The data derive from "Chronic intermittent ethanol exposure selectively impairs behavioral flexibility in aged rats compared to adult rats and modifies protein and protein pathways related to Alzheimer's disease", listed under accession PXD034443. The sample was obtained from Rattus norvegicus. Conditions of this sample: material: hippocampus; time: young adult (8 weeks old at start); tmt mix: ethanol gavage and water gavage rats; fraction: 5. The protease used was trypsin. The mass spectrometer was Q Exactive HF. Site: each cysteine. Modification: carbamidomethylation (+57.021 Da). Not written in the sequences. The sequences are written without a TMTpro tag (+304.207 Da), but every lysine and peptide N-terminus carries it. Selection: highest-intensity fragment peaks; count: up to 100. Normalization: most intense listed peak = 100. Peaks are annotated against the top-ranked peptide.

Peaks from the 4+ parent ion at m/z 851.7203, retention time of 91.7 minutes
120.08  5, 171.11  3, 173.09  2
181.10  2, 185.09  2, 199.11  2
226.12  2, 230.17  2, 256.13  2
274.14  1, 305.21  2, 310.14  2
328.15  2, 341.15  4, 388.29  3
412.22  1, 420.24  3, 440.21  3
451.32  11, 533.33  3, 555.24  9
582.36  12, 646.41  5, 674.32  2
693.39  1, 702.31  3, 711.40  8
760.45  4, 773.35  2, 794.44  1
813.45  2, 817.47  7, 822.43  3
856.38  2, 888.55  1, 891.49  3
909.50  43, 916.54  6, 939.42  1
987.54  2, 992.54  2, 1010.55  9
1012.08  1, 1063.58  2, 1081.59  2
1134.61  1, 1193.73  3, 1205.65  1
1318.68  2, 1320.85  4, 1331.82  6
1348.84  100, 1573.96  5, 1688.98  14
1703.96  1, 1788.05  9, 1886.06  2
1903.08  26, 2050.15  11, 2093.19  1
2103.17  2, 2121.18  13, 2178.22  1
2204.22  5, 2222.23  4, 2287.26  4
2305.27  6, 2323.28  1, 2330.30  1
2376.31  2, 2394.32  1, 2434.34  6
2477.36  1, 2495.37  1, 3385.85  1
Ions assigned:
120.08	F immonium
171.11	TP-CO internal
173.09	AT internal
181.10	TP-H2O internal
199.11	TP internal
226.12	PQ internal
256.13	ATT-H2O internal
274.14	ATT internal
305.21	intact tag
310.14	PTE-H2O internal
328.15	PTE internal
341.15	PQD internal
420.24	b1
440.21	PQDV internal
451.32	y1
533.33	b2
555.24	PQDVD internal
582.36	y2
646.41	b3
693.39	y3-H2O
702.31	PQDVDF internal
711.40	y3
760.45	b4
794.44	y4-H2O
817.47	b5
888.55	a6
891.49	y5-H2O
909.50	y5
916.54	b6
992.54	y6-H2O
1010.55	y6
1063.58	y7-H2O
1081.59	y7
1320.85	a7
1331.82	b7-NH3
1348.84	b7
1573.96	b9
1688.98	b10
1788.05	b11
1886.06	b12-NH3
1903.08	b12
2050.15	b13
2093.19	a14
2103.17	b14-H2O
2121.18	b14
2204.22	b15-H2O
2222.23	b15
2305.27	b16-H2O
2323.28	b16
2376.31	b17-H2O
2394.32	b17
2477.36	b18-H2O
2495.37	b18
Candidate: DLLNGVKPQDVDFATTATPTEMK
Confidence: secure
Modified residues: only the fixed ones | Molecular formula: C132[13C]21H250N30[15N]6O47S | Error: -0.2 ppm | Explained intensity: 89% | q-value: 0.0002 | Observed mass: 3402.852 Da